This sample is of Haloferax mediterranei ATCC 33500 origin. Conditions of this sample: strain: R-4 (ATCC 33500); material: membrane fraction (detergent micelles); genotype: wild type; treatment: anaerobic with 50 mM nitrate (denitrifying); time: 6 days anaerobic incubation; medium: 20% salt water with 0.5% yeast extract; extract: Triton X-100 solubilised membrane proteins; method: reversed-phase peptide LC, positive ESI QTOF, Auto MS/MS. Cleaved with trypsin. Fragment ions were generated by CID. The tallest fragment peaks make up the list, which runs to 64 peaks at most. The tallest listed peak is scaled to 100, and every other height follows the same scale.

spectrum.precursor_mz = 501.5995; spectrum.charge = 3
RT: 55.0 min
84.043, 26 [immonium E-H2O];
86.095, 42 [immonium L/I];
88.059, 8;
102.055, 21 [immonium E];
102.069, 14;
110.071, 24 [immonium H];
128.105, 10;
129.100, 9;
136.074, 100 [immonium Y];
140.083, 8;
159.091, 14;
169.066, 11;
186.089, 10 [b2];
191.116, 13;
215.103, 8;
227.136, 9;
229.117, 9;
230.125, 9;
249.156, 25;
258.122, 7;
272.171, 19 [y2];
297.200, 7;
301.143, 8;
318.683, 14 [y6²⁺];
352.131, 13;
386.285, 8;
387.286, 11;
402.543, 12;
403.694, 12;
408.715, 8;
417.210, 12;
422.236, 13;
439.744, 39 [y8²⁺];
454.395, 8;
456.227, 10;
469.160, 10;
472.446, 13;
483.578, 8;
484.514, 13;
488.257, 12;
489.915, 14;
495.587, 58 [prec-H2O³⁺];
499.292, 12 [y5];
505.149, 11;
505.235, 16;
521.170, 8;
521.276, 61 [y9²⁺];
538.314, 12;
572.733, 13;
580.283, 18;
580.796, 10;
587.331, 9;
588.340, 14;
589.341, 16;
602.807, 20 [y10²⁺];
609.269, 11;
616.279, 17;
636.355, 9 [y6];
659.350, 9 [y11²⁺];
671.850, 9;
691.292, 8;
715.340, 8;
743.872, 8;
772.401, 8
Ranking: {"QGLYYLEHGVAPR": "very strong, 99%"}
Modified residues: none; Chemical formula: C69H103N19O19; Calculated monoisotopic mass: 1501.7678 Da; Explained intensity: 46%; Backbone bonds with an ion: 7 of 12; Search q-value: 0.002; Protein match: 2-keto-3-deoxygluconate kinase (kdgK1, I3R1Y9); Position in protein: 87-99; Taxon: Haloferax mediterranei